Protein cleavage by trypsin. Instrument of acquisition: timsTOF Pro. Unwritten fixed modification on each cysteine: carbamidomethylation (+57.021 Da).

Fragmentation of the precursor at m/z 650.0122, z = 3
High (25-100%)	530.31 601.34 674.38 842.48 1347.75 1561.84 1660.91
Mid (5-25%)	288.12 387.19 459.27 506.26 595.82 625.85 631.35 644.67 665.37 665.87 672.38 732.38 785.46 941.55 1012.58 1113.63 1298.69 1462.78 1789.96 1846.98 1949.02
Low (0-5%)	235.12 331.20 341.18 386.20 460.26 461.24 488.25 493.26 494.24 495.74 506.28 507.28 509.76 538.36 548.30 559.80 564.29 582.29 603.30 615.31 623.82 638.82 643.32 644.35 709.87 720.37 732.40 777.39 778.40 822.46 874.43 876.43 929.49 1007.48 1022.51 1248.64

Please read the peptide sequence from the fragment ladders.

For the precursor at m/z 650.0122 in charge state 3+, the neutral mass is 1947.015 Da.

The y ladder begins at 19.018 (water plus a proton) and is read from the C-terminus:
y(n) 331.20: +312.18 = a gap, left open
y(n) 459.27: +128.07 = Q
y(n) 530.31: +71.04 = A
y(n) 601.34: +71.03 = A
y(n) 672.38: +71.04 = A
y(n) 785.46: +113.08 = L/I
y(n) 842.48: +57.02 = G
y(n) 941.55: +99.07 = V
y(n) 1012.58: +71.03 = A
y(n) 1113.63: +101.05 = T
y(n) 1347.75: +234.12 = perhaps A + Y, or F + S, or H + P (order unknown)
y(n) 1462.78: +115.03 = D
y(n) 1561.84: +99.06 = V
y(n) 1660.91: +99.07 = V
y(n) 1789.96: +129.05 = E
y(n) 1846.98: +57.02 = G
Subtracting the last y ion from MH+: 101.04 = T

The b-ion series, read from the N-terminus, with a start of 1.007 (one proton):
b(n) 288.12: +287.11 = perhaps T + W (order unknown)
b(n) 387.19: +99.07 = V
b(n) 1007.48: +620.29 = a gap, left open

That gives TGEVVD{234.12}TAVGLAAAQ{312.18}; these steps do not settle the rest. Leu and Ile weigh the same, so both are written L.

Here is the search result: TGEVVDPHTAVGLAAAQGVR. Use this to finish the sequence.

- PH: calculated 234.112, observed 234.12
- GVR: calculated 312.191, observed 312.18
Calculated mass 1947.017 Da; observed 1947.015 Da.

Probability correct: 0.99
Peak labels: 235.12 is internal-PH, 288.12 is b3, 331.20 is y3, 387.19 is b4, 459.27 is y4, 530.31 is y5, 582.29 is b12²⁺, 601.34 is y6, 625.85 is y13²⁺, 638.82 is b13²⁺, 644.35 is parent-NH3³⁺, 665.37 is y14-H2O²⁺, 665.87 is y14-NH3²⁺, 672.38 is y7, 674.38 is y14²⁺, 709.87 is b15²⁺, 785.46 is y8, 822.46 is y17-NH3²⁺, 842.48 is y9, 941.55 is y10, 1007.48 is b10, 1012.58 is y11, 1113.63 is y12, 1347.75 is y14, 1462.78 is y15, 1561.84 is y16, 1660.91 is y17, 1789.96 is y18, 1846.98 is y19